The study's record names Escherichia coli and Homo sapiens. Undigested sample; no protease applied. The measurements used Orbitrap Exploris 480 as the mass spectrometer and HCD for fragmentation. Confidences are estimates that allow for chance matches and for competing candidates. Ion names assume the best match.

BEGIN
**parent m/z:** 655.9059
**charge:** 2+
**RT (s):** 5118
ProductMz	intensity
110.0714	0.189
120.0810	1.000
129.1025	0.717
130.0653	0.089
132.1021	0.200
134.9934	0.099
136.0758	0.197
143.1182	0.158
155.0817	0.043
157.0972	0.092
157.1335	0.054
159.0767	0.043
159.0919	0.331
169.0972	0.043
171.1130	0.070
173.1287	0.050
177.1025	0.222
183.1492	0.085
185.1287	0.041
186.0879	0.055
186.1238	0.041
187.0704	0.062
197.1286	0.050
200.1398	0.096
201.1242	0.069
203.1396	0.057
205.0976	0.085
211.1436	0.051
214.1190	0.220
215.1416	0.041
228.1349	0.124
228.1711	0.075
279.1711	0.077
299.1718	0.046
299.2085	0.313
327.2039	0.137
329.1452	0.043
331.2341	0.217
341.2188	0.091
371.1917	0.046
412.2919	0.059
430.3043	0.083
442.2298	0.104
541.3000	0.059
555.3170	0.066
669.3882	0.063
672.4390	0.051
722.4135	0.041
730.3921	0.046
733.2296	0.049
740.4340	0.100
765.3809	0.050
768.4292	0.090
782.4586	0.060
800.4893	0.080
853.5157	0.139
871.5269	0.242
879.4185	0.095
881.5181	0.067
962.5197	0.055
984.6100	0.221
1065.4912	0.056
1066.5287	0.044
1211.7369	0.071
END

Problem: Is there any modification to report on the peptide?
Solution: No.

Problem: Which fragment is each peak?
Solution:
132.1021,y_1+
203.1396,y_2+
331.2341,y_3+
430.3043,y_4+
800.4893,y_7+
871.5269,y_8+
984.6100,y_9+
1211.7369,y_12+
157.0972,b_2+
214.1190,b_3+
327.2039,b_4+
768.4292,b_8+
881.5181,b_9+
185.1287,y_2-H2O+
412.2919,y_4-H2O+
853.5157,y_8-H2O+
129.1025,a_2+
186.1238,a_3+
299.2085,a_4+
740.4340,a_8+
228.1349,internal GGI
329.1452,internal AQE
341.2188,internal GGIL
371.1917,internal QEI
442.2298,internal LAQE

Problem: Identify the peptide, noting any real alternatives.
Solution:
- VGGILAQEIVKAL (confidence 0.99)

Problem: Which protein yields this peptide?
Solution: SUMO-activating enzyme subunit 1 (SAE1, Q9UBE0, Homo sapiens), residues 306 to 318.

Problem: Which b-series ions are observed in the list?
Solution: b2, b3, b4, b8 and b9.